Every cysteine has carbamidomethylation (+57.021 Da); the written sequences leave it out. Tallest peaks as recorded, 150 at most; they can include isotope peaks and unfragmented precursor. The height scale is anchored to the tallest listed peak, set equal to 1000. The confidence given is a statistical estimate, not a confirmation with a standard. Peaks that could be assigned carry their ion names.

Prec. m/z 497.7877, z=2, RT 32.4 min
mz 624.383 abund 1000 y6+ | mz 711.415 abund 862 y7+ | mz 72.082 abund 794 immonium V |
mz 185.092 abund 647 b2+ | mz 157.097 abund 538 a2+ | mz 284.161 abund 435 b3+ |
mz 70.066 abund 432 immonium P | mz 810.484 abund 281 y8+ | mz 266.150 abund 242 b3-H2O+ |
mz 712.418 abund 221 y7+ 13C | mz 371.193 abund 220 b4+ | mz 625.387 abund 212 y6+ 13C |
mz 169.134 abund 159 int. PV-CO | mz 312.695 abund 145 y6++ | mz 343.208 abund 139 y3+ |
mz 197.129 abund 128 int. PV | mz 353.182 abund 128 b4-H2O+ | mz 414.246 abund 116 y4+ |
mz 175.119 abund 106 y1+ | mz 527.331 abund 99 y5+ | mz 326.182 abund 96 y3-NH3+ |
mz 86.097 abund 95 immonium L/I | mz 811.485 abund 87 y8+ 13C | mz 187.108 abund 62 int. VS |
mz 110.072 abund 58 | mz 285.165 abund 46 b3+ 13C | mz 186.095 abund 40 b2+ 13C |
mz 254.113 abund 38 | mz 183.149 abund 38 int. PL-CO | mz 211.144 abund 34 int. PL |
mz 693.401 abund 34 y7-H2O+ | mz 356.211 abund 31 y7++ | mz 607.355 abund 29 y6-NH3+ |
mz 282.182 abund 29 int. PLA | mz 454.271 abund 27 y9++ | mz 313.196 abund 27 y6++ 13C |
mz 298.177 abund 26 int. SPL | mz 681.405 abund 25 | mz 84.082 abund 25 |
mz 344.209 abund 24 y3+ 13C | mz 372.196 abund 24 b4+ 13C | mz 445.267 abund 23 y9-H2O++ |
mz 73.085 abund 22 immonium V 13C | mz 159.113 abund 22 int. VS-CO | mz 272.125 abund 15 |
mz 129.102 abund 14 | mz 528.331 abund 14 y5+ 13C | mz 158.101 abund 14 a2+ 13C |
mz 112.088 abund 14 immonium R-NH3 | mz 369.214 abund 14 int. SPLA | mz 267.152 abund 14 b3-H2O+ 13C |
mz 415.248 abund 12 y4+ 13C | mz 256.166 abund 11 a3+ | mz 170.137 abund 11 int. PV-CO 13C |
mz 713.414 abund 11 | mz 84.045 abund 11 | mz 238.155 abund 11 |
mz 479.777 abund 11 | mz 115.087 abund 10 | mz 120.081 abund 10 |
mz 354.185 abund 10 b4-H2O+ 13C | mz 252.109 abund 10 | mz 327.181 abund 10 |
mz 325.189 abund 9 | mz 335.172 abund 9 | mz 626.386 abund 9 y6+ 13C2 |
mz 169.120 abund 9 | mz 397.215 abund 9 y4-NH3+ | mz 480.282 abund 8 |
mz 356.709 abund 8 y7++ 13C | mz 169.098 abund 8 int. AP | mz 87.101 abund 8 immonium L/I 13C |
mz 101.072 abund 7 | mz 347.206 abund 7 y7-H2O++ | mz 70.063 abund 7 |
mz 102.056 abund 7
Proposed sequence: SPVSPLAPAR
Assignment confidence: very strong
Modifications: none
Explained intensity: 96%
Bond coverage: 8 of 9
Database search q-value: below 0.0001
From protein: Arginine biosynthesis bifunctional protein ArgJ (argJ, A1B590)
Taxon: Paracoccus denitrificans
Neutral mass: 993.561 Da

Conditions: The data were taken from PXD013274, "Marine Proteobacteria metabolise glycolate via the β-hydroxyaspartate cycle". The analysed material came from Paracoccus denitrificans PD1222. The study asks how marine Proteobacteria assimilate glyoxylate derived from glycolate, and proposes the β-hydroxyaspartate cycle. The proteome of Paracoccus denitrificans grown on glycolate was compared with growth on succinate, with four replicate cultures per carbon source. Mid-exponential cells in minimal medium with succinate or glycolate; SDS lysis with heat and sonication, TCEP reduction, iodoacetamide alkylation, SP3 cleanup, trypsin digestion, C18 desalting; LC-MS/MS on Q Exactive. The sample: strain: PD1222; material: cells; time: mid-exponential phase; extract: SDS lysate, tryptic peptides (SP3). Enzymatic digestion was performed using trypsin. The peptides were measured on Q Exactive.